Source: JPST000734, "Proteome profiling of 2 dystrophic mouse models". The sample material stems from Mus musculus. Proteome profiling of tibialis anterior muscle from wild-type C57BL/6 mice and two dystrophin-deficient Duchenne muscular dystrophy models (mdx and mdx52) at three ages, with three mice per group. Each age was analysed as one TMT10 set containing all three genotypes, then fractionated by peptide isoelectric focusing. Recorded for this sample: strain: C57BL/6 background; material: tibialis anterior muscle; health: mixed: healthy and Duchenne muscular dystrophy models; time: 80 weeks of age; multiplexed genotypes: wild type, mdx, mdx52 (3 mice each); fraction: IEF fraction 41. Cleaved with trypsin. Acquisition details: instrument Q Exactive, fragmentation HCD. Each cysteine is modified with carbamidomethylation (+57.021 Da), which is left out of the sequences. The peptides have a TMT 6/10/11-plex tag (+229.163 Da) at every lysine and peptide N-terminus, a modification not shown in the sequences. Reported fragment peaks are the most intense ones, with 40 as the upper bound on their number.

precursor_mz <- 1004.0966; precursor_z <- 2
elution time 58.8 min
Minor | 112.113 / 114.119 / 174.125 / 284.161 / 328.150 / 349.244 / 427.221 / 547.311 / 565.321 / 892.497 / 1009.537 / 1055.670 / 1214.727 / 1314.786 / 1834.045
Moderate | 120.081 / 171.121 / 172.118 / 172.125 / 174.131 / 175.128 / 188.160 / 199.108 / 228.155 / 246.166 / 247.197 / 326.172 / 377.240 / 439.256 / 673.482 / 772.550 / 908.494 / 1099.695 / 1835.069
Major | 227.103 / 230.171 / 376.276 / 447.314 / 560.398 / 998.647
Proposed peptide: unidentified
Measured neutral mass: 2006.179 Da